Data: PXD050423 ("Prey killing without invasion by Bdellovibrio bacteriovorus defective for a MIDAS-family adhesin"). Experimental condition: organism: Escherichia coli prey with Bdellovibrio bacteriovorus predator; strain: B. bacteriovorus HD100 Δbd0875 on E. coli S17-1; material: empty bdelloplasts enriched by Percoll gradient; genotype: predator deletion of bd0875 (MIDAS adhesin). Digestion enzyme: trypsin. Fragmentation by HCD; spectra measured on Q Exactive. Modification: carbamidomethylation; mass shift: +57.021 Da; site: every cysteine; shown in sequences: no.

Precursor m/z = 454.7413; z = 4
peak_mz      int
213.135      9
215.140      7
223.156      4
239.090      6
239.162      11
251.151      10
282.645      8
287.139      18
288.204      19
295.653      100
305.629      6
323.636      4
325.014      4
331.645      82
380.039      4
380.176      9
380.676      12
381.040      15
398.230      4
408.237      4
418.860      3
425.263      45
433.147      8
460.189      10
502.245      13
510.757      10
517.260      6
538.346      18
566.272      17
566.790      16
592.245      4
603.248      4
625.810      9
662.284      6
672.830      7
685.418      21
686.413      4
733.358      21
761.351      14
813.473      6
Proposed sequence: LNALPDVLEQFIHLR with a calcium ion in place of two protons (+37.947 Da) (unlocalised), fairly high
Annotated peaks: y2+ at 288.204; y3+ at 425.263; y3++ at 213.135; y4+ at 538.346; y5+ at 685.418; y6+ at 813.473; b6+ at 662.284; b7+ at 761.351; y3-NH3+ at 408.237; a7+ at 733.358